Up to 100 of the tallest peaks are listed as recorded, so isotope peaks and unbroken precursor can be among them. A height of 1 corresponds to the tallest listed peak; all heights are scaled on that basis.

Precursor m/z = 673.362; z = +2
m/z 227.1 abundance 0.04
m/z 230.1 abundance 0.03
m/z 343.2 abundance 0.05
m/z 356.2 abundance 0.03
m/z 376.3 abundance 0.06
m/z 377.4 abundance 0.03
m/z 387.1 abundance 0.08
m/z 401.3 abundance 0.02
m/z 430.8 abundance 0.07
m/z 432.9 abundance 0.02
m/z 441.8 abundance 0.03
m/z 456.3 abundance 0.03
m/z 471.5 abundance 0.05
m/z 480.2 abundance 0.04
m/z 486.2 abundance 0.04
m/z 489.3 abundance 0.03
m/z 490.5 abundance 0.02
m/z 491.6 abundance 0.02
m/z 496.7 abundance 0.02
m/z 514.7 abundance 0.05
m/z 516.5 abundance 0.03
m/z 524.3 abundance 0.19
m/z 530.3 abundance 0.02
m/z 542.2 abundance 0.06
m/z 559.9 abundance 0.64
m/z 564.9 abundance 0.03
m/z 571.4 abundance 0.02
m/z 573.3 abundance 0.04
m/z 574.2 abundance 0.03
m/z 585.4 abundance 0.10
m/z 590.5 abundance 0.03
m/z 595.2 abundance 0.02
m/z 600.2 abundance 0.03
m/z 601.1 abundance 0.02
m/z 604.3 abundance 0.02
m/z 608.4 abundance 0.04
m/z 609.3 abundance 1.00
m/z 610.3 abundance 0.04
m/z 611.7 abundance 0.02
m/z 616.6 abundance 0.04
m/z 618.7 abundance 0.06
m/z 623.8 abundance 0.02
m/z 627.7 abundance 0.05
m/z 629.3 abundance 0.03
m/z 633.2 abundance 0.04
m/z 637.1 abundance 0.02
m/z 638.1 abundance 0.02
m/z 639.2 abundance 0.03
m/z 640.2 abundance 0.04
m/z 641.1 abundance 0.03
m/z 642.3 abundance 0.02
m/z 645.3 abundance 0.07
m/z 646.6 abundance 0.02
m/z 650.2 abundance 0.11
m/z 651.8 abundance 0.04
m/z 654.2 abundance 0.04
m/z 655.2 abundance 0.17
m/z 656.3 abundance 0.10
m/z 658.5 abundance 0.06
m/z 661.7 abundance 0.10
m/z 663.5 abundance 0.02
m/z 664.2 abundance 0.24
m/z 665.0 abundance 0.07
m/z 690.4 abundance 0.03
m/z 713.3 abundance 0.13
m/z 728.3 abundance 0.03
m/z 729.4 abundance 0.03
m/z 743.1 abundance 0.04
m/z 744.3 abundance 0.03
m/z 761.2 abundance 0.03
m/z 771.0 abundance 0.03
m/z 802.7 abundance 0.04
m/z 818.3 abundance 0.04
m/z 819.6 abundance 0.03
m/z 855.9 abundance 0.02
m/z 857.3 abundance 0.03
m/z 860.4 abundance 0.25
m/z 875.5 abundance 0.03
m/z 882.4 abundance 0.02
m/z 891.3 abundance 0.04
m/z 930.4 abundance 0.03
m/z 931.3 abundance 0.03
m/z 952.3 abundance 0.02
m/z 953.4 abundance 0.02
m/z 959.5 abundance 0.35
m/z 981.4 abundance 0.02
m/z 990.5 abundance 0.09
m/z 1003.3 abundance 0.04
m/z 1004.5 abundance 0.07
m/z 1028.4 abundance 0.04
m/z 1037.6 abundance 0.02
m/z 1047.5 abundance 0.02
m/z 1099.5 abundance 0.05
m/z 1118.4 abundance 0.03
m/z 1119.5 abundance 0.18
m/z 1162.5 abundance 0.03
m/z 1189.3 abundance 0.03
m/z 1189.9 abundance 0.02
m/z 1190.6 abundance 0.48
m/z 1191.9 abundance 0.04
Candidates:
1. [+229.1629]-LLEQFVC[+57.0215]AH | 0.99
Calculated mass: 1344.7063 Da; Bonds covered: 8 of 8; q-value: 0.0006; Species: Mus musculus; Peptide ends: one end was not made by the enzyme
Fragment ions:
ion	m/z
y2	227.1
b1	343.2
y3	387.1
b2	456.3
y4	486.2
b3	585.4
y5	633.2
precursor-H2O^2	664.2
b4	713.3
b5	860.4
b6	959.5
y8	1003.3
b7	1119.5
b8	1190.6

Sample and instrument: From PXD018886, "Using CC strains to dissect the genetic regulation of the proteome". Taxon: Mus musculus. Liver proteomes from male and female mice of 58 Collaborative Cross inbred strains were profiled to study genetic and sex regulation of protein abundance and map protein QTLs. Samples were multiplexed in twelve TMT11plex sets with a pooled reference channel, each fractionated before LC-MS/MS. The sample: material: liver; strain: Collaborative Cross inbred strains (mixed); mixed: 10 Collaborative Cross mice of both sexes plus pooled reference channel. The protein sample was treated with trypsin for digestion. Instrument and fragmentation method: Orbitrap Fusion Lumos, CID. Expect fragment mass errors of up to 0.5 m/z.